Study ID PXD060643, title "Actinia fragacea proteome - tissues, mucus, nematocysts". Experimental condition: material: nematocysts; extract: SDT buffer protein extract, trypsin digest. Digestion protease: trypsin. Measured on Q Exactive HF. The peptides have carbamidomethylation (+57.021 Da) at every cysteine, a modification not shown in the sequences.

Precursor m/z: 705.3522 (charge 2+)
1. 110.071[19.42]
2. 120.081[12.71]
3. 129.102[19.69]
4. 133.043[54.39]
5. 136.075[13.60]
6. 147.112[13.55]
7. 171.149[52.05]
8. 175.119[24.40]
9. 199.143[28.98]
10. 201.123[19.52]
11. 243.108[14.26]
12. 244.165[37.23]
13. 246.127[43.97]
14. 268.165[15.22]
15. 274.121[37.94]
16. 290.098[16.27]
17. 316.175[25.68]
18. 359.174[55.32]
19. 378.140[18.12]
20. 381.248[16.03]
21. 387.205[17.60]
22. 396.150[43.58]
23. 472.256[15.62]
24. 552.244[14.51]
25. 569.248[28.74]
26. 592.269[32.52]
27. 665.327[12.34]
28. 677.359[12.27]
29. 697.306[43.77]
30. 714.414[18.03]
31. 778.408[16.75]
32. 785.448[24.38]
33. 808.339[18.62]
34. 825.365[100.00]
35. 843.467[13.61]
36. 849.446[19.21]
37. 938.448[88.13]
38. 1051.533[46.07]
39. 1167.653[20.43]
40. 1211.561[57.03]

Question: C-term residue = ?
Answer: R, arginine.

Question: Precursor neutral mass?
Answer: With 1.00728 as the proton mass, (m/z − 1.00728) × 2 = 1408.690 Da.

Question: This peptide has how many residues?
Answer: A total of 11 residues.

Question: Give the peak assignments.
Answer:
- y1 +R, 175.119
- y4 +SCF, 569.248
- y5 +Q, 697.306
- y6 +Q, 825.365
- y7 +I, 938.448
- y8 +L, 1051.533
- y9 +C, 1211.561
- b2 +VV, 199.143
- b3 +C, 359.174
- b4 +L, 472.256
- y6-NH3, 808.339
- a2, 171.149
- internal CL-CO, 246.127
- internal CL, 274.121
- internal CLI, 387.205
- immonium F, 120.081
- immonium C(cam), 133.043

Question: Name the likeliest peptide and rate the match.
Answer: VVCLIQQSCFR 0.99

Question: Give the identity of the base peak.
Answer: That's y6 at m/z 825.365, in other words the last 6 residues (QQSCFR), charge 1+.

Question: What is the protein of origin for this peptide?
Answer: Signal recognition particle subunit SRP72 (LOC116286751, A0A6P8H8Y4, Actinia tenebrosa), residues 64 to 74.

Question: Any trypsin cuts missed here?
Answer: No site was missed.